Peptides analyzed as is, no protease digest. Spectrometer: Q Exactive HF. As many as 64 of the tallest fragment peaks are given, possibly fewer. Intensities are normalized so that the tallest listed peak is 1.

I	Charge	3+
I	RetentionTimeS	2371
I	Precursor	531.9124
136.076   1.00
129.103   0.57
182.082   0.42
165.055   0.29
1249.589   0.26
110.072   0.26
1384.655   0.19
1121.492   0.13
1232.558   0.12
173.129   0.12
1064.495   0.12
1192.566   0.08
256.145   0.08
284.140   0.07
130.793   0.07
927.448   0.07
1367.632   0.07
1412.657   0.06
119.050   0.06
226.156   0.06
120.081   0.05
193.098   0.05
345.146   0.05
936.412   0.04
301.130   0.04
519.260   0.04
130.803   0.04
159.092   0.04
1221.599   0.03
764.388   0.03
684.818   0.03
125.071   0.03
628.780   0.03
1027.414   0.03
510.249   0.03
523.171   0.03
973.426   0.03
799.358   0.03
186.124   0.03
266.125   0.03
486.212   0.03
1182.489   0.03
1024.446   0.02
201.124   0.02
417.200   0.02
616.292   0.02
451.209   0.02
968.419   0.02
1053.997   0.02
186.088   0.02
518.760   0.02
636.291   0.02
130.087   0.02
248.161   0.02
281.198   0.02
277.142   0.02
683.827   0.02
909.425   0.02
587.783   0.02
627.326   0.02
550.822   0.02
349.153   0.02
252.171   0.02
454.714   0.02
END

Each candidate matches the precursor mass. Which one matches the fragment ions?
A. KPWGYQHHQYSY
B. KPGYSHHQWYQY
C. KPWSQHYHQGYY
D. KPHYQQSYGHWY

Best fit: C
Matching b and y ions: 5 for A, 3 for B, 10 for C and 3 for D.

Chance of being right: 99%
Fragment annotation: 110.072: imm(H); 136.076: imm(Y); 159.092: imm(W); 182.082: y1; 186.088: internal QG; 226.156: b2; 256.145: internal PW-CO; 266.125: internal QH; 284.140: internal PW; 301.130: internal HY; 345.146: y2; 349.153: internal QGY; 486.212: internal YHQG; 587.783: b9-H2O^2; 616.292: b10-H2O^2; 627.326: b5; 636.291: internal PWSQH; 764.388: b6; 799.358: internal PWSQHY; 927.448: b7; 1182.489: y9; 1192.566: b9; 1221.599: a10; 1232.558: b10-NH3; 1249.589: b10; 1384.655: a11; 1412.657: b11